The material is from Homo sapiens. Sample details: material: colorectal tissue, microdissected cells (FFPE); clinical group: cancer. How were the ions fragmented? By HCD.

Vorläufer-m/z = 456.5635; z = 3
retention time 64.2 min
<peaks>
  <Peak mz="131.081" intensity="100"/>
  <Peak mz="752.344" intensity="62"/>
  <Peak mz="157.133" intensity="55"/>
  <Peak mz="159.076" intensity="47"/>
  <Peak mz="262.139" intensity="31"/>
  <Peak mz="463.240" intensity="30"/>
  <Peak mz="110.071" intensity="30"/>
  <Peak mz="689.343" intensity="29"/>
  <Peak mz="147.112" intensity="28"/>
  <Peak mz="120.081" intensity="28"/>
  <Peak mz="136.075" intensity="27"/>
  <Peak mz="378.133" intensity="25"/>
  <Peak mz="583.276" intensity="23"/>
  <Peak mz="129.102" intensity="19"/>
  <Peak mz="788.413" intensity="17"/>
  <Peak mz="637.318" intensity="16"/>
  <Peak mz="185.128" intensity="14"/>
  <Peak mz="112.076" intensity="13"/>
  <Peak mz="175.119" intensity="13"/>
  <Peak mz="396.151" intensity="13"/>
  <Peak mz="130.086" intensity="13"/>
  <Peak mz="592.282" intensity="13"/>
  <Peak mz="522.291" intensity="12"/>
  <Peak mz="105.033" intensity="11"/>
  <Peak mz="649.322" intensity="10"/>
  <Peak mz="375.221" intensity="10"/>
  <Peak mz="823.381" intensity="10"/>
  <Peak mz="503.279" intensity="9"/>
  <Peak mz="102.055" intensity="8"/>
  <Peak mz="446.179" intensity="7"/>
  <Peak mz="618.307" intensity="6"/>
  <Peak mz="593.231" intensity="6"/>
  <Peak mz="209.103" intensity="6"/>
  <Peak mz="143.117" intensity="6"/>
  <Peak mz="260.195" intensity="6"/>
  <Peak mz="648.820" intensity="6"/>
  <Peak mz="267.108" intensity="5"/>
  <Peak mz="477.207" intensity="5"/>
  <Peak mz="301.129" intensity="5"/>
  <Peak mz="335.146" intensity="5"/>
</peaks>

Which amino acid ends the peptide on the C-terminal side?
Lysine (K).

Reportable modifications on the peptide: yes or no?
No modification to report.

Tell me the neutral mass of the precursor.
1366.669 Da, where the mass equals 3 times (m/z − 1.00728).

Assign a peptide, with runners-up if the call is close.
ALEEHVADENLK (secure)

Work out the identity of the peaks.
y1 (147.112), y2 (260.195), y4 (503.279), y5 (618.307), y6 (689.343), y7 (788.413), y8++ (463.240), y10++ (592.282), y11++ (648.820), b2 (185.128), y1-H2O (129.102), y1-NH3 (130.086), y10-H2O++ (583.276), a2 (157.133), internal EEH (396.151), immonium E (102.055), immonium H (110.071)

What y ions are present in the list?
y1, y2, y4, y5, y6, y7, y8, y10 and y11.

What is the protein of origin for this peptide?
Oxidoreductase-like domain-containing protein 1 (OXLD1, Q5BKU9), residues 121 to 132.

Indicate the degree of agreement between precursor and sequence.
Calculation gives m/z 456.5649, hence an error of -3.1 ppm.